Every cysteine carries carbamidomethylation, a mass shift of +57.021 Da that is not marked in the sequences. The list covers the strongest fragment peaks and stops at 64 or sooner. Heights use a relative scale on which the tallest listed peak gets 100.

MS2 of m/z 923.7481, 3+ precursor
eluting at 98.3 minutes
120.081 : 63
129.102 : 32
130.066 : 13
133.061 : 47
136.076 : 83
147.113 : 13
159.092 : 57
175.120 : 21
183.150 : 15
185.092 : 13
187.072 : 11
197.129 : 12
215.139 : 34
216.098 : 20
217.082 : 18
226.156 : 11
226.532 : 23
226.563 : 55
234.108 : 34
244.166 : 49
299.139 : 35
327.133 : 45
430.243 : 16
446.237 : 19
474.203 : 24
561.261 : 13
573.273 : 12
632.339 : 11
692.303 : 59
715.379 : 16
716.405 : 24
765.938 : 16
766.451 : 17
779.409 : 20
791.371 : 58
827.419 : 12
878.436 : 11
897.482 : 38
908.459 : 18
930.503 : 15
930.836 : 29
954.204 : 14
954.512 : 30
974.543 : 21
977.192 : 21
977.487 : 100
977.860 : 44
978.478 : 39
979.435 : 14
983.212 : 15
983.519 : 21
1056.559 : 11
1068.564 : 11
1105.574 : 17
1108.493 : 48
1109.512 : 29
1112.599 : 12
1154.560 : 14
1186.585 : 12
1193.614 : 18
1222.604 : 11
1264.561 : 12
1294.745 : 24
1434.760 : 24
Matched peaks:
ion	m/z
y(1) +R	175.12
y(4) +EAA	446.24
y(5) +D	561.26
y(6) +M	692.30
y(7) +V	791.37
y(9) +MW	1108.49
a(2)	215.14
imm(Y)	136.08
imm(W)	159.09
Peptide call: ELGENWSDKPNDYLMWVMDEAAR - 90%
Mods: none
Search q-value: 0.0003
Residues the ladder does not order: E1-L14, M15-W16, E20-A22

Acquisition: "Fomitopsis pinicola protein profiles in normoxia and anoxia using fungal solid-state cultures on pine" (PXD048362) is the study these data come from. The sample is from Fomitopsis pinicola. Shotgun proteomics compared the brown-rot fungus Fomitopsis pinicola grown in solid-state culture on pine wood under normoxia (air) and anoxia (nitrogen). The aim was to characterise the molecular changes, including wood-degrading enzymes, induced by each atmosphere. Digestion enzyme: trypsin. Recorded on Orbitrap Exploris 480.